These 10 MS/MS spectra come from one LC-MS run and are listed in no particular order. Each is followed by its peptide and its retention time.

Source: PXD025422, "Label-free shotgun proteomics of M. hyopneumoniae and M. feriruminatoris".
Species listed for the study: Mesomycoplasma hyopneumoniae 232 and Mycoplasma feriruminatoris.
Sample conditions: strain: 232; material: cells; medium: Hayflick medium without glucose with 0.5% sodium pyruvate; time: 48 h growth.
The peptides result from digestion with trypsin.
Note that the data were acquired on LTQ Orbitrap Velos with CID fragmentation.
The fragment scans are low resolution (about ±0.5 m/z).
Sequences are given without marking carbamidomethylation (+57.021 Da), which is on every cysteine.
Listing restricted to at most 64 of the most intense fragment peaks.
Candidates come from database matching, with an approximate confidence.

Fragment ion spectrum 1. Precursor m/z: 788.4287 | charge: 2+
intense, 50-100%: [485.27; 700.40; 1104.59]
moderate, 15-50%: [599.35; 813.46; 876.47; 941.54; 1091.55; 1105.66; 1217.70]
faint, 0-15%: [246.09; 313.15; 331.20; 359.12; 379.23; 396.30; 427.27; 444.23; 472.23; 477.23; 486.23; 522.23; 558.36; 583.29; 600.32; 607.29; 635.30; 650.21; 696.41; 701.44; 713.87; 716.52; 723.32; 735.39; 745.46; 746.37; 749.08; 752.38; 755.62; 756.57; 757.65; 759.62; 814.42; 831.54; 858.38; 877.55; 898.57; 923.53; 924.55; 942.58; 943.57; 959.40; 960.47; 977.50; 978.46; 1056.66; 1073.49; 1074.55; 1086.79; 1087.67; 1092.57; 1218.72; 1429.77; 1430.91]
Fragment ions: 246.09 b_3; 331.20 a_4; 359.12 b_4; 444.23 a_5; 472.23 b_5; 485.27 y_4; 486.23 y_4 iso1; 599.35 y_5; 600.32 y_5 iso1; 607.29 a_6; 635.30 b_6; 700.40 y_6; 701.44 y_6 iso1; 735.39 a_7; 745.46 b_7-H2O; 746.37 b_7-NH3; 813.46 y_7; 814.42 y_7 iso1; 858.38 b_8-H2O; 876.47 b_8; 877.55 b_8 iso1; 923.53 y_8-H2O; 924.55 y_8-NH3; 941.54 y_8; 942.58 y_8 iso1; 959.40 b_9-H2O; 977.50 b_9; 978.46 b_9 iso1; 1073.49 b_10-H2O; 1091.55 b_10; 1092.57 b_10 iso1; 1104.59 y_9; 1105.66 y_9 iso1; 1217.70 y_10; 1218.72 y_10 iso1; 1429.77 b_13; 1430.91 b_13 iso1
Top candidate: MGGLIYQLTNPQIK (confidence 99%)
tR = 86.1 min

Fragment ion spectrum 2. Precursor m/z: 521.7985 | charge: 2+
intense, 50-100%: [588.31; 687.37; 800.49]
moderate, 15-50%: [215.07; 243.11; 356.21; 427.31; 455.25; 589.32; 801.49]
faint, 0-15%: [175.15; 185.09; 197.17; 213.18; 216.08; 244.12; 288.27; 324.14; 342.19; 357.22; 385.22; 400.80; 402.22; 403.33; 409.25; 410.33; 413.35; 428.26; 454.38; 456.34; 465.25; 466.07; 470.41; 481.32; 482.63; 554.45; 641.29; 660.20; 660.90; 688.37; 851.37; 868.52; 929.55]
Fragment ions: 175.15 y_1; 215.07 a_2; 243.11 b_2; 288.27 y_2; 356.21 b_3; 357.22 b_3 iso1; 400.80 y_7^2; 402.22 y_3; 403.33 y_3 iso1; 427.31 a_4; 455.25 b_4; 456.34 b_4 iso1; 588.31 y_5; 589.32 y_5 iso1; 687.37 y_6; 688.37 y_6 iso1; 800.49 y_7; 801.49 y_7 iso1; 868.52 b_8; 929.55 y_8
Top candidate: LELVADNIR (confidence 99%)
tR = 60.9 min

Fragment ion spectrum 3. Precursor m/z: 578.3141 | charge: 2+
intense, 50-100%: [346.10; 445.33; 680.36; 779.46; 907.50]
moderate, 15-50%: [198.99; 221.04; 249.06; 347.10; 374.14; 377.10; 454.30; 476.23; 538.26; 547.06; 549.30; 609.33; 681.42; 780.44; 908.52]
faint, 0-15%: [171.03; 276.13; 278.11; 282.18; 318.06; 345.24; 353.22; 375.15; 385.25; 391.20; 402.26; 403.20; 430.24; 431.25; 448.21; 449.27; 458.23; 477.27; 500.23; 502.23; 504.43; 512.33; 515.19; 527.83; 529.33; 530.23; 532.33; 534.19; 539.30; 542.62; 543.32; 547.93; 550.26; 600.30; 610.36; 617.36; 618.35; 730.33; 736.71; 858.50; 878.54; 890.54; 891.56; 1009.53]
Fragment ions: 221.04 a_2; 249.06 b_2; 278.11 y_2; 374.14 y_3-NH3; 375.15 y_3-NH3 iso1; 377.10 b_3; 391.20 y_3; 448.21 a_4; 454.30 y_8^2; 458.23 b_4-H2O; 476.23 b_4; 477.27 b_4 iso1; 527.83 y_9^2; 529.33 b_5-H2O; 538.26 y_4; 539.30 y_4 iso1; 600.30 b_6-H2O; 609.33 y_5; 610.36 y_5 iso1; 618.35 b_6; 680.36 y_6; 681.42 y_6 iso1; 779.46 y_7; 780.44 y_7 iso1; 878.54 b_8; 890.54 y_8-NH3; 891.56 y_8-NH3 iso1; 907.50 y_8; 908.52 y_8 iso1; 1009.53 b_9
Top candidate: TFQVAAFLMK (confidence 99%)
tR = 92.6 min

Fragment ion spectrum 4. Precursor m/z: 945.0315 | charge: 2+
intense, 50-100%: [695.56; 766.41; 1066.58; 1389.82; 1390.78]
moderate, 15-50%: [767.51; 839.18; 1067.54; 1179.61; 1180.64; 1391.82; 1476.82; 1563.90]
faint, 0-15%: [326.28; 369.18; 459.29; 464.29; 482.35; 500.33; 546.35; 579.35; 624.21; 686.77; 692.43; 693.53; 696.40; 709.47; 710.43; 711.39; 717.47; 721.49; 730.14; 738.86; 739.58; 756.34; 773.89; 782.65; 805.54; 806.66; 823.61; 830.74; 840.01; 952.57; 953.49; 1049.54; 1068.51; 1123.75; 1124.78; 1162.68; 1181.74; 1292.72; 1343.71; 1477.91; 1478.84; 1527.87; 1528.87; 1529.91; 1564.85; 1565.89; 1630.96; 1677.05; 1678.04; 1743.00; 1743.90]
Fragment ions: 326.28 b_3; 459.29 y_4; 482.35 b_5-H2O; 500.33 b_5; 546.35 y_5; 579.35 b_6-H2O; 692.43 b_7-H2O or y_6-NH3; 695.56 y_12^2; 709.47 y_6; 710.43 b_7; 711.39 b_7 iso1; 730.14 y_13-H2O^2; 738.86 y_13^2; 766.41 y_7; 767.51 y_7 iso1; 782.65 y_14^2; 805.54 b_8-H2O; 823.61 b_8; 839.18 y_15^2; 952.57 y_8; 953.49 y_8 iso1; 1049.54 y_9-NH3; 1066.58 y_9; 1067.54 y_9 iso1; 1123.75 b_10; 1124.78 b_10 iso1; 1179.61 y_10; 1292.72 y_11; 1343.71 b_12; 1389.82 y_12; 1390.78 y_12 iso1; 1476.82 y_13; 1477.91 y_13 iso1; 1563.90 y_14; 1564.85 y_14 iso1; 1677.05 y_15; 1678.04 y_15 iso1; 1743.00 b_16; 1743.90 b_16 iso1
Top candidate: VIISSPIINWGYSAQIK (confidence 99%)
tR = 95.3 min

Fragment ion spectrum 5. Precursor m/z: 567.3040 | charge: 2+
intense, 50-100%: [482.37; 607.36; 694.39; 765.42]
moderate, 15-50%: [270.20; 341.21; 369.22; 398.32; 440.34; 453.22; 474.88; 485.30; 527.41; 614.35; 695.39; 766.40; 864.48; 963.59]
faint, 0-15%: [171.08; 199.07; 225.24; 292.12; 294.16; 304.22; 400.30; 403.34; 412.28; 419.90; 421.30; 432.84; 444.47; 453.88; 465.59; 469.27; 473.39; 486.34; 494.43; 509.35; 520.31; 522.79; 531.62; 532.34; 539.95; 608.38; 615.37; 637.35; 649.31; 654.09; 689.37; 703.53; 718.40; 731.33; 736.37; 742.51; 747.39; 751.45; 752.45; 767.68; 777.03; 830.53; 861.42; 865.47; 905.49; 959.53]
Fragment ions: 171.08 b_2; 270.20 b_3; 304.22 y_2; 369.22 b_4; 403.34 y_3; 432.84 y_8^2; 440.34 b_5; 482.37 y_9^2; 509.35 b_6-H2O; 527.41 b_6; 532.34 y_4-H2O; 607.36 y_5; 608.38 y_5 iso1; 694.39 y_6; 695.39 y_6 iso1; 731.33 b_8; 747.39 y_7-H2O; 765.42 y_7; 766.40 y_7 iso1; 830.53 b_9; 864.48 y_8; 865.47 y_8 iso1; 959.53 b_10; 963.59 y_9
Top candidate: AVVVASGM[Oxidation]VER (confidence 99%)
tR = 35.4 min

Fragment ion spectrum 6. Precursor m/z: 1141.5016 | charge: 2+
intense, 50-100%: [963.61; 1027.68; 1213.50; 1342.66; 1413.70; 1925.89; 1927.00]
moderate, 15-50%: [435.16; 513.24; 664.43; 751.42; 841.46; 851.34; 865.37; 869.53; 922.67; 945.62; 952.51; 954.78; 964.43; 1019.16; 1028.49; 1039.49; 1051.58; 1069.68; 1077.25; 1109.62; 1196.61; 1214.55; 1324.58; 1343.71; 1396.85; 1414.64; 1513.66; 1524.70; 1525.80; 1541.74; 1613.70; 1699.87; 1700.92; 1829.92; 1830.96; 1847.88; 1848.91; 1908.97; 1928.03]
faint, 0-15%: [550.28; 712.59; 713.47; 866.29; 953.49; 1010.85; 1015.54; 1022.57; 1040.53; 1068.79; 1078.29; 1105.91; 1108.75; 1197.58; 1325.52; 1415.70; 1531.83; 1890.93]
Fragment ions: 435.16 y_4; 550.28 y_5; 664.43 y_6; 713.47 a_7; 751.42 y_7; 841.46 a_8 or y_17-H2O^2; 865.37 y_8; 866.29 y_8 iso1; 869.53 b_8; 922.67 b_9-H2O; 952.51 y_9; 953.49 y_9 iso1; 963.61 y_19^2; 1022.57 y_10-NH3; 1027.68 y_20^2; 1039.49 y_10; 1040.53 y_10 iso1; 1051.58 b_10-H2O; 1069.68 b_10; 1077.25 y_21^2; 1109.62 y_11-NH3; 1196.61 y_12-NH3; 1197.58 y_12-NH3 iso1; 1213.50 y_12; 1214.55 y_12 iso1; 1324.58 y_13-H2O; 1325.52 y_13-H2O iso1; 1342.66 y_13; 1343.71 y_13 iso1; 1413.70 y_14; 1414.64 y_14 iso1; 1524.70 y_15-NH3; 1525.80 y_15-NH3 iso1; 1531.83 b_15; 1541.74 y_15; 1699.87 y_17; 1700.92 y_17 iso1; 1829.92 b_18-H2O; 1830.96 b_18-H2O iso1; 1847.88 b_18; 1848.91 b_18 iso1; 1925.89 y_19; 1927.00 y_19 iso1
Top candidate: EVKPESAQAESSSSNSNDSNSK (confidence 99%)
tR = 16.7 min

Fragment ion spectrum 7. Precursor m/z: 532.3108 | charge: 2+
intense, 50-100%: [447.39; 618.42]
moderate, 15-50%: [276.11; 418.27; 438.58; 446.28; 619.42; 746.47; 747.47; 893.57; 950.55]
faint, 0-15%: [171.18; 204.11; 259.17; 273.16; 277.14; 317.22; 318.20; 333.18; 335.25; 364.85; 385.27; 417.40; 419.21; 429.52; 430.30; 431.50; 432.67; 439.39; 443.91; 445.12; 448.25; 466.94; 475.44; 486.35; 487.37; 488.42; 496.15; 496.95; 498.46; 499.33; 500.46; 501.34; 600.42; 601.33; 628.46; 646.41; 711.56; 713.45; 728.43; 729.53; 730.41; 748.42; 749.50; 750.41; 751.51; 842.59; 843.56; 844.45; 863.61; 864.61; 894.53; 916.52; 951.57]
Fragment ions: 171.18 b_2; 204.11 y_2; 317.22 y_3; 318.20 b_3; 418.27 y_4; 419.21 y_4 iso1; 446.28 b_4; 447.39 y_8^2; 600.42 y_6-H2O; 601.33 y_6-NH3; 618.42 y_6; 619.42 y_6 iso1; 628.46 b_6-H2O; 646.41 b_6; 728.43 y_7-H2O; 729.53 y_7-NH3 or b_7-H2O; 746.47 y_7; 747.47 b_7; 748.42 b_7 iso1; 842.59 b_8-H2O; 893.57 y_8; 894.53 y_8 iso1; 950.55 y_9; 951.57 y_9 iso1
Top candidate: LGFQSITLGK (confidence 99%)
tR = 73.7 min

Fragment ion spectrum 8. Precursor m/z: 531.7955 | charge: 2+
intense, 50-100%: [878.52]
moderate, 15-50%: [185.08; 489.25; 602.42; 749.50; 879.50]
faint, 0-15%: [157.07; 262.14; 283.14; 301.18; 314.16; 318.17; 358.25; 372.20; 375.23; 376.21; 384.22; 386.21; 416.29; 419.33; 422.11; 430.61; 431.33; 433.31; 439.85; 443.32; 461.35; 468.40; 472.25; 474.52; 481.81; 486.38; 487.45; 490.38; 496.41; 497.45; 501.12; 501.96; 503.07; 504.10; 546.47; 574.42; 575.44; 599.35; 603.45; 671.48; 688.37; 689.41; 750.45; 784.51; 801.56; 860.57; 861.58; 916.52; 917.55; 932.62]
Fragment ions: 157.07 a_2; 185.08 b_2; 262.14 y_2; 314.16 b_3; 375.23 y_3; 376.21 y_3 iso1; 433.31 a_4; 439.85 y_7^2; 461.35 b_4; 472.25 y_4-NH3; 489.25 y_4; 490.38 y_4 iso1; 496.41 y_8^2; 574.42 b_5; 575.44 b_5 iso1; 602.42 y_5; 603.45 y_5 iso1; 688.37 b_6; 689.41 b_6 iso1; 749.50 y_6; 750.45 y_6 iso1; 784.51 b_7-NH3; 801.56 b_7; 860.57 y_7-H2O; 878.52 y_7; 879.50 y_7 iso1; 916.52 b_8; 917.55 b_8 iso1
Top candidate: AIEFLNLDK (confidence 99%)
tR = 79.0 min

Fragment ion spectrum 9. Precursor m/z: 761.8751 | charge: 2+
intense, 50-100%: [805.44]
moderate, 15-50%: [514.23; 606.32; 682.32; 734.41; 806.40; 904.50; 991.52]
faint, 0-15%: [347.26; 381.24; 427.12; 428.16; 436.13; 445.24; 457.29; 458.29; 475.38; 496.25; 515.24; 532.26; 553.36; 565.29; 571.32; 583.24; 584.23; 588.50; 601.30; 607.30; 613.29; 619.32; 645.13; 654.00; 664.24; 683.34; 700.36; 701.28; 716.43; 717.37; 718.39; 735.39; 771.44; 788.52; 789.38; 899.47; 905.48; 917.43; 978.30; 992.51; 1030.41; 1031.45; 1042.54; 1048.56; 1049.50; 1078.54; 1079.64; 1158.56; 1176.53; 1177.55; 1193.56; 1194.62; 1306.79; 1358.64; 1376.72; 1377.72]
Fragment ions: 347.26 y_3; 427.12 b_4-H2O; 445.24 b_4; 457.29 y_4-H2O; 458.29 y_4-NH3; 475.38 y_4; 496.25 y_9^2; 514.23 b_5-H2O; 532.26 b_5; 601.30 b_6-H2O; 606.32 y_5; 607.30 y_5 iso1; 619.32 b_6; 654.00 y_12^2; 700.36 b_7-H2O; 701.28 b_7-H2O iso1; 716.43 y_6-H2O; 717.37 y_6-NH3; 718.39 b_7; 734.41 y_6; 735.39 y_6 iso1; 771.44 b_8-H2O; 789.38 b_8; 805.44 y_7; 806.40 y_7 iso1; 899.47 b_9-H2O; 904.50 y_8; 905.48 y_8 iso1; 917.43 b_9; 991.52 y_9; 992.51 y_9 iso1; 1030.41 b_10-H2O; 1048.56 b_10; 1078.54 y_10; 1079.64 y_10 iso1; 1158.56 b_11-H2O; 1193.56 y_11; 1194.62 y_11 iso1; 1306.79 y_12; 1358.64 b_13-H2O
Top candidate: ESLDSSVAQMQSLK (confidence 99%)
tR = 66.8 min

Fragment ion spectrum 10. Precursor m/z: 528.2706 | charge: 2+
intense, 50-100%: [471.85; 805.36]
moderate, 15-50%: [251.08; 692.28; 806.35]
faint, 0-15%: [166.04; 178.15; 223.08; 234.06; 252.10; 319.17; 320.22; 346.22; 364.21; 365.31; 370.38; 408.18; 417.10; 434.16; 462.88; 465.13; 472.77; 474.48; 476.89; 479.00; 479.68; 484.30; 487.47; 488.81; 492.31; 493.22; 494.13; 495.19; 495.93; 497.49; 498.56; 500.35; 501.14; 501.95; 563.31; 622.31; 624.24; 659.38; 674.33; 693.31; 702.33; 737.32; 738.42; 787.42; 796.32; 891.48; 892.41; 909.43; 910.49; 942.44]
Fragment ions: 223.08 a_2; 234.06 b_2-NH3; 251.08 b_2; 319.17 y_3; 364.21 b_3; 365.31 b_3 iso1; 434.16 y_4; 471.85 y_8^2; 493.22 b_4; 494.13 b_4 iso1; 563.31 y_5; 692.28 y_6; 693.31 y_6 iso1; 737.32 b_6; 738.42 b_6 iso1; 787.42 y_7-H2O; 805.36 y_7; 806.35 y_7 iso1; 909.43 b_8; 910.49 b_8 iso1
Top candidate: IHLEEDTAK (confidence 99%)
tR = 28.0 min